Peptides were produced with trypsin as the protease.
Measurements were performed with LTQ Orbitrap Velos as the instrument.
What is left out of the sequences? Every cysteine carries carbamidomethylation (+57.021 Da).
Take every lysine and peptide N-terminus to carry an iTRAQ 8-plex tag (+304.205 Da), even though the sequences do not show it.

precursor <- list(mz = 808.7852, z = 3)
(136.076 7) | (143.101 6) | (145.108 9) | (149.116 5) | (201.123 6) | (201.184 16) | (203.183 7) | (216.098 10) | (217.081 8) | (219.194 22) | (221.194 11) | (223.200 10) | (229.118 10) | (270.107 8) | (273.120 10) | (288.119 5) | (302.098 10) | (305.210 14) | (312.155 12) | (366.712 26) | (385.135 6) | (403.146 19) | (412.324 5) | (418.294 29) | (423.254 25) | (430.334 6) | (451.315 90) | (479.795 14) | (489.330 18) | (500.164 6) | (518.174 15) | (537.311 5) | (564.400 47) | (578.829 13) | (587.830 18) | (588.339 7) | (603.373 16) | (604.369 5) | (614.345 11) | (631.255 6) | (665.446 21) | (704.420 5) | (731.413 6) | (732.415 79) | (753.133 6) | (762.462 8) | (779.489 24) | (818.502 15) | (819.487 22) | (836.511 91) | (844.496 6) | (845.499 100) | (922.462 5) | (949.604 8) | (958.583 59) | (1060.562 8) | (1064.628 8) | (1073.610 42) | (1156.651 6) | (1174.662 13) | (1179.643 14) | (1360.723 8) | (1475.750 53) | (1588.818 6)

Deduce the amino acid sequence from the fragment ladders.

The 3+ precursor ion, m/z 808.7852, has neutral mass 2423.334 Da.

In the y series, reading runs from the C-terminus and begins at water plus a proton (19.018):
y1 451.315: +432.297 = K(+304.21)
y2 564.400: +113.085 = L/I
y3 665.446: +101.046 = T
y4 779.489: +114.043 = N
y5 836.511: +57.022 = G
y7 1064.628: +228.117 = a gap that may be D + L/I, or E + V (this step gives no order)
y8 1179.643: +115.015 = maybe D
Taking the last y ion from MH+ leaves 1244.70 = an open gap

We read the b series from the N-terminus, starting from a proton (1.007):
b1 418.294: +417.287 = L/I with the terminal +304.21
b2 489.330: +71.036 = A
b3 603.373: +114.043 = N
b4 732.415: +129.042 = E
b5 845.499: +113.084 = L/I
b6 958.583: +113.084 = L/I
b7 1073.610: +115.027 = D
b8 1174.662: +101.052 = T
b ion 1360.723: +186.061 = a gap that may be W, or A + D, or E + G (this step gives no order)
b ion 1475.750: +115.027 = D
b ion 1588.818: +113.068 = L/I

From b 1174.662, y 1179.643 and the neutral mass: 71.04 = A

Partial sequence: LANELLDTA[115.015]DLGNTLK. L stands for leucine or isoleucine, which have the same mass.

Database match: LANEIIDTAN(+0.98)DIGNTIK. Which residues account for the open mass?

115.015 = N(+0.98) (calculated 115.027)
Whole peptide: calculated 2423.337 Da, measured 2423.334.

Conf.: very strong
Identified fragments: 201.123 (internal ID-CO), 216.098 (internal NT), 217.081 (internal DT), 229.118 (internal ID), 270.107 (internal DTA-H2O), 273.120 (internal GNT), 288.119 (internal DTA), 302.098 (internal AN(+0.98)D), 305.210 (whole tag), 403.146 (internal DTAN(+0.98)), 418.294 (b1), 451.315 (y1), 489.330 (b2), 564.400 (y2), 603.373 (b3), 665.446 (y3), 704.420 (a4), 732.415 (b4), 762.462 (y4-NH3), 779.489 (y4), 818.502 (y5-H2O), 819.487 (y5-NH3), 836.511 (y5), 845.499 (b5), 958.583 (b6), 1064.628 (y7), 1073.610 (b7), 1156.651 (b8-H2O), 1174.662 (b8), 1179.643 (y8), 1360.723 (b10), 1475.750 (b11), 1588.818 (b12)